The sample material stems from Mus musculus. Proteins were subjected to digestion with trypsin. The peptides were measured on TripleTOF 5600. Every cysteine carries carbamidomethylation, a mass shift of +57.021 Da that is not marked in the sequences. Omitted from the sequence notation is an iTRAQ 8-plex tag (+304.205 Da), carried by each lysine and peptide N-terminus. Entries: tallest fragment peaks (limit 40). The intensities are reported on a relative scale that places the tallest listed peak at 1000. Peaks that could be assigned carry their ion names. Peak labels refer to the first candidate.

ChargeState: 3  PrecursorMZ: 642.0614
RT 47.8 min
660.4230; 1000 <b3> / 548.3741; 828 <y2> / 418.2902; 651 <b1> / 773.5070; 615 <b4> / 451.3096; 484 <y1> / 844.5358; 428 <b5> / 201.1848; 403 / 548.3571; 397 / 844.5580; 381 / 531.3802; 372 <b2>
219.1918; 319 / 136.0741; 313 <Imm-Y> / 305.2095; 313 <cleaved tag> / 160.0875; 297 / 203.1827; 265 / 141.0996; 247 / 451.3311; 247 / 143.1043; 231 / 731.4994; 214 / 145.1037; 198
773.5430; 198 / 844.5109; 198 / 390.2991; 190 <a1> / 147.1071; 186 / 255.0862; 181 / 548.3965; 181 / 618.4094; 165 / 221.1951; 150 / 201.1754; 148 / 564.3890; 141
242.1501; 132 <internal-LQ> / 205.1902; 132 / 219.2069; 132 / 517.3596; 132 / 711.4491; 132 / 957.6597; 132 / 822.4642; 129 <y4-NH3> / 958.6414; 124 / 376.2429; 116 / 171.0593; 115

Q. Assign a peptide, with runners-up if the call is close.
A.
#1 LLELALQQYPK (firm, 99%)

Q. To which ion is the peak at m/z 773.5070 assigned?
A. m/z 773.5070 is assigned as b4, that is, the first 4 residues (LLEL), charge 1+.

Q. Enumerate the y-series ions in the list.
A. y1 and y2.

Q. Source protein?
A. DnaJ homolog subfamily C member 1 (Dnajc1, Q61712), residues 502 to 512.